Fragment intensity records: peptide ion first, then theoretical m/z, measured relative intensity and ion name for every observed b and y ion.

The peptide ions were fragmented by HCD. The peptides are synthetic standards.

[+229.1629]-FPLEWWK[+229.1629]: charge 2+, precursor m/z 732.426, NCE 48
376.276 80 y1
377.239 100 b1
474.291 19 b2
562.355 58 y2
587.375 19 b3
716.418 25 b4
748.434 21 y3
877.477 7 y4
902.497 2 b5
990.561 2 y5
1087.614 7 y6

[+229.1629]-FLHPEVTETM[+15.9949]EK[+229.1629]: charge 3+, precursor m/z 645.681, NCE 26
314.194 10 b3 2+
326.681 4 y3 2+
362.721 2 b4 2+
376.276 26 y1
427.242 86 b5 2+
476.776 60 b6 2+
490.323 18 b2
492.249 5 y6 2+
505.318 36 y2
527.300 20 b7 2+
541.784 3 y7 2+
591.821 36 b8 2+
627.382 100 b3
642.345 15 b9 2+
652.354 25 y3
654.831 38 y9 2+
715.863 5 b10 2+
753.401 42 y4
780.384 4 b11 2+
853.477 7 b5
882.444 18 y5
952.545 7 b6
983.492 31 y6
1053.593 3 b7
1082.560 14 y7
1182.636 3 b8
1308.655 2 y9

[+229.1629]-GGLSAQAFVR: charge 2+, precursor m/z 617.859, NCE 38
175.119 100 y1
274.187 10 y2
287.192 15 b1
344.213 15 b2
421.256 6 y3
457.297 21 b3
492.293 8 y4
544.329 35 b4
615.366 40 b5
620.352 7 y5
691.389 9 y6
743.425 61 b6
778.421 20 y7
814.462 83 b7
891.505 5 y8
948.526 12 y9
961.530 34 b8
1060.599 21 b9

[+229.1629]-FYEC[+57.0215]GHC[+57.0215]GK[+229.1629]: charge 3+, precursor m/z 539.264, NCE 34
297.168 6 y3 2+
365.697 26 y4 2+
376.276 10 y1
377.239 8 b1
394.208 7 y5 2+
433.297 67 y2
474.223 10 y6 2+
512.231 24 b6 2+
540.302 13 b2
592.247 6 b7 2+
593.328 100 y3
620.276 6 y8 2+
669.345 23 b3
787.408 4 y5
829.375 16 b4
886.397 41 b5
947.439 1 y6
1023.456 3 b6

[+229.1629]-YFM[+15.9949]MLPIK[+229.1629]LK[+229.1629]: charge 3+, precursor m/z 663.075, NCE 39
376.276 48 y1
393.234 49 b1
423.812 19 y3 2+
480.355 3 y4 2+
489.360 34 y2
528.881 100 y5 2+
540.302 26 b2
585.423 20 y6 2+
650.943 15 y7 2+
687.337 13 b3
724.461 5 y8 2+
749.932 7 b8 2+
797.995 7 y9 2+
818.378 17 b4
846.618 14 y3
931.462 7 b5
959.702 5 y4
1056.755 40 y5

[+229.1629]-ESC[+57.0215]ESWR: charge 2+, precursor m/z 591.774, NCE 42
175.119 100 y1
359.213 33 b1
361.198 14 y2
446.245 23 b2
448.230 47 y3
577.273 10 y4
606.275 37 b3
735.318 63 b4
737.304 7 y5
822.350 46 b5
824.336 39 y6

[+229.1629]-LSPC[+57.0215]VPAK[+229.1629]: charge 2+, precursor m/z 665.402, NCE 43
343.254 78 b1
376.276 54 y1
430.286 51 b2
447.313 11 y2
527.339 1 b3
544.366 100 y3
643.434 9 y4
687.370 23 b4
786.438 8 b5
803.465 3 y5
900.517 9 y6
987.549 4 y7

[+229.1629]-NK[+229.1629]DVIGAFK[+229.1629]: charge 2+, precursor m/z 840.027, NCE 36
344.213 9 b1
376.276 57 y1
523.344 22 y2
543.340 5 b6 2+
578.858 3 b7 2+
594.381 14 y3
651.403 48 y4
652.392 12 b8 2+
668.424 14 y8 2+
701.471 11 b2
764.487 22 y5
816.498 100 b3
863.555 42 y6
915.566 35 b4
978.582 17 y7
1028.651 35 b5
1085.672 18 b6
1156.709 23 b7
1303.777 16 b8

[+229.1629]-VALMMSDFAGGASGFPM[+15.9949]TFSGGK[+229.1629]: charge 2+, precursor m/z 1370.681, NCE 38
329.239 61 b1
376.276 43 y1
400.276 100 b2
433.297 17 y2
490.319 41 y3
513.360 93 b3
577.351 38 y4
644.400 68 b4
724.419 38 y5
775.441 32 b5
825.467 17 y6
862.473 11 b6
977.500 77 b7
1069.555 13 y8
1124.568 23 b8
1195.605 18 b9
1309.648 12 b11
1671.807 5 b15

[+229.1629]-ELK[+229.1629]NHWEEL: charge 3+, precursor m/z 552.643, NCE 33
132.102 4 y1
261.145 2 y2
359.213 1 b1
415.281 3 b3 2+
472.297 20 b2
540.832 100 b5 2+
576.266 1 y4
633.872 14 b6 2+
698.393 11 b7 2+
762.914 4 b8 2+

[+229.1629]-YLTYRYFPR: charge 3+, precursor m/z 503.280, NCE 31
136.589 2 y2 2+
175.119 50 y1
210.124 7 y3 2+
272.172 38 y2
291.655 3 y4 2+
369.706 4 y5 2+
393.234 40 b1
419.240 33 y3
451.238 11 y6 2+
463.768 67 b5 2+
506.318 62 b2
545.300 33 b6 2+
558.303 21 y8 2+
582.303 100 y4
607.365 79 b3
618.834 88 b7 2+
667.361 33 b8 2+
770.429 14 b4

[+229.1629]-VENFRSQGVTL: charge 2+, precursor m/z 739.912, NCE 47
132.102 20 y1
233.150 43 y2
329.239 87 b1
438.250 13 b5 2+
458.281 80 b2
481.766 2 b6 2+
545.796 4 b7 2+
572.324 100 b3
574.307 7 b8 2+
674.365 4 b10 2+
719.393 39 b4
907.500 5 y8
962.526 7 b6
1021.543 7 y9
1147.606 4 b8
1150.585 5 y10